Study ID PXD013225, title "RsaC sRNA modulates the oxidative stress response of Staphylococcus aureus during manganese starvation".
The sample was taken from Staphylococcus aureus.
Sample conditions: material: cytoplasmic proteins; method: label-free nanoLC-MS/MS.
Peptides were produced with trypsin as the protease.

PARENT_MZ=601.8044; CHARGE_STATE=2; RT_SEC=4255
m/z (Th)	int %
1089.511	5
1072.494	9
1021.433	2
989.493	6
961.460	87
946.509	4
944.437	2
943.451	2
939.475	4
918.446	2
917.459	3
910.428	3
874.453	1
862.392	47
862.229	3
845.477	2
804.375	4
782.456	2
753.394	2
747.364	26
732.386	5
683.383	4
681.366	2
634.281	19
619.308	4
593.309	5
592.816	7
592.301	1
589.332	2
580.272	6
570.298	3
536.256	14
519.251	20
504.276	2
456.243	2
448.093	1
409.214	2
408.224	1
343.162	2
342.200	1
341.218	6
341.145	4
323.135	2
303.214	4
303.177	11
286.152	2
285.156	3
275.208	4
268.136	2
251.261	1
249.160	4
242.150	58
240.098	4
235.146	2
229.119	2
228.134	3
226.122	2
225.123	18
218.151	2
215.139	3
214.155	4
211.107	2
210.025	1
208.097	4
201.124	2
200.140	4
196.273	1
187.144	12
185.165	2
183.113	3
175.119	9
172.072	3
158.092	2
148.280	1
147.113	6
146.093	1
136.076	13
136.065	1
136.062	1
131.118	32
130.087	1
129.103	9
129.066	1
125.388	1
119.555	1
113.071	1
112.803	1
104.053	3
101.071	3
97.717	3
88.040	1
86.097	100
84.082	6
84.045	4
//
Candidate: IQVDLDSEQR
Posterior probability: 0.99
Theoretical neutral mass: 1201.5939 Da; Explained intensity: 66%; Protein match: Methionine--tRNA ligase (metG, P67578); Protein positions: 583-592; Neutral mass: 1201.594 Da
Interpreted peaks: {"84.045": "imm E-H2O", "86.097": "imm L/I", "88.040": "imm D", "101.071": "imm Q", "158.092": "y1-NH3", "175.119": "y1", "200.140": "QV-CO internal", "201.124": "DL-CO internal", "214.155": "a2", "225.123": "b2-NH3", "228.134": "QV internal", "229.119": "DL internal", "242.150": "b2", "286.152": "y2-NH3", "303.177": "y2", "341.218": "b3", "343.162": "QVD internal", "456.243": "b4", "519.251": "y4", "536.256": "y9-H2O 2+", "634.281": "y5", "747.364": "y6", "862.392": "y7", "943.451": "y8-H2O", "944.437": "y8-NH3", "961.460": "y8", "1072.494": "y9-NH3", "1089.511": "y9"}